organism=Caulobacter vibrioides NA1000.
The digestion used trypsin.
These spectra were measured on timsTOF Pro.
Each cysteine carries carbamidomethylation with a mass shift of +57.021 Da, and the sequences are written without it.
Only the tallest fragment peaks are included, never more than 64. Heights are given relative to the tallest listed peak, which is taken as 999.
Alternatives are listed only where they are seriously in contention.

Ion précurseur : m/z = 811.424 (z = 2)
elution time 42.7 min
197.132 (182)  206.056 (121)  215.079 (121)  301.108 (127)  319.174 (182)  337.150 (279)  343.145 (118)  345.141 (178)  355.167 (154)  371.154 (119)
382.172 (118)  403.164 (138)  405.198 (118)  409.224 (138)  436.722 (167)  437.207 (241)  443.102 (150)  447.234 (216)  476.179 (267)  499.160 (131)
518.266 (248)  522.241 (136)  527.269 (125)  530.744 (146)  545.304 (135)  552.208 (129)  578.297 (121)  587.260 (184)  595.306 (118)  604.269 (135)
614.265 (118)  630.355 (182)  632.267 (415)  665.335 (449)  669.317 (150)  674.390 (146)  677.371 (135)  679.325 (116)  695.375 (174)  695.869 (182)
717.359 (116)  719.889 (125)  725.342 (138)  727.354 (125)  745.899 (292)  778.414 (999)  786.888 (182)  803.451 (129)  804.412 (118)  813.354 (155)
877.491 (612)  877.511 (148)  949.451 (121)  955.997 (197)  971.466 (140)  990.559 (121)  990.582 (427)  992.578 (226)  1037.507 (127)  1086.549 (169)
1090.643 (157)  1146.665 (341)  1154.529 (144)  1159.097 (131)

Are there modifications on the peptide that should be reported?
Nope.

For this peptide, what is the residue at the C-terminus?
Residue: arginine (R).

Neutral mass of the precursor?
Taking the proton mass 1.00728 off the m/z and then multiplying by 2 gives 1620.833 Da.

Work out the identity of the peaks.
319.174: y3; 447.234: y4; 518.266: y5; 665.335: y6; 778.414: y7; 877.491: y8; 990.582: y9; 1146.665: y11; 695.375: y13(2+); 745.899: y14(2+); 476.179: b4; 632.267: b6; 343.145: b3-H2O; 614.265: b6-H2O; 727.354: b7-H2O; 1086.549: b10-H2O; 345.141: TQD internal

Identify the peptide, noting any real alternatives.
MTQDGVLVLFAQGSR, probability 0.99

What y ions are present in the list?
y3, y4, y5, y6, y7, y8, y9, y11, y13 and y14.